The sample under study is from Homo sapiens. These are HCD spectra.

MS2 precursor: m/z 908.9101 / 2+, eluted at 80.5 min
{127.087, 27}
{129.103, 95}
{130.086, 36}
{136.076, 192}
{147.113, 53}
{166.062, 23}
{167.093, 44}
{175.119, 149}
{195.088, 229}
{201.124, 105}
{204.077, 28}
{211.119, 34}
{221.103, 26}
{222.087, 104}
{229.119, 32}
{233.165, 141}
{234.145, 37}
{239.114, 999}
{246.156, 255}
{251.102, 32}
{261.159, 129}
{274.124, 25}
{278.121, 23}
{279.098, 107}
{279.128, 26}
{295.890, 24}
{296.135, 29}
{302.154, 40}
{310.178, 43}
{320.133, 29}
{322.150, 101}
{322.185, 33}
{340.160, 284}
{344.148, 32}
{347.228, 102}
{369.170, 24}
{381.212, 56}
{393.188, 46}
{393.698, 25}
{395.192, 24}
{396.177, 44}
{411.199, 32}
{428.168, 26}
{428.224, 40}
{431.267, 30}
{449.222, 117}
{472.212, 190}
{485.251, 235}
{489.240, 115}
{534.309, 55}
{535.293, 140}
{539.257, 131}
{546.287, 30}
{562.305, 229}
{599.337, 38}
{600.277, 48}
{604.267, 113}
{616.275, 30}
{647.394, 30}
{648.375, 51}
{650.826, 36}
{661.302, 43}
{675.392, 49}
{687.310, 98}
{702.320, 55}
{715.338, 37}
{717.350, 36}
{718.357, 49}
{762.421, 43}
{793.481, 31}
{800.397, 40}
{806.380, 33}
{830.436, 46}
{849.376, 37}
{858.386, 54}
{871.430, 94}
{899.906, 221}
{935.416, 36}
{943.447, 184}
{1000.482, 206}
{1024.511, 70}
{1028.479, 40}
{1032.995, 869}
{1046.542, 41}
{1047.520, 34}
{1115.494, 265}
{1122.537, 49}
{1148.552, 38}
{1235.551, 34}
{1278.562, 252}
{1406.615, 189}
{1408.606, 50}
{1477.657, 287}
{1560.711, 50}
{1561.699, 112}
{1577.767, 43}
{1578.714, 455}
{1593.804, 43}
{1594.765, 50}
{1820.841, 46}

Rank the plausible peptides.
{"THTAQYDEAISDYFR": "firm"}

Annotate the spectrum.
239.11 (b2), 1578.71 (y13), 1477.66 (y12), 340.16 (b3), 1115.49 (y9), 1278.56 (y10), 485.25 (y3), 899.91 (precursor-H2O 2+), 1000.48 (y8), 136.08 (imm Y), 1406.62 (y11), 175.12 (y1), 539.26 (b5), 279.10 (internal YD), 201.12 (internal IS), 322.15 (b3-H2O), 687.31 (y5), 871.43 (y7), 702.32 (b6), 858.39 (y14 2+), 600.28 (y4), 393.19 (b4-H2O), 800.40 (y6), 849.38 (y14-H2O 2+), 211.12 (a2), 322.19 (y2), 251.10 (internal YD-CO), 411.20 (b4), 221.10 (b2-H2O)

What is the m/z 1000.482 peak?
The peak at m/z 1000.482 is the ion y8, which here means the last 8 residues (EAISDYFR), charge 1+.

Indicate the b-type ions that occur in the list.
b2, b3, b4, b5 and b6.

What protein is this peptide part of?
Bifunctional purine biosynthesis protein ATIC (ATIC, P31939), residues 180 to 194.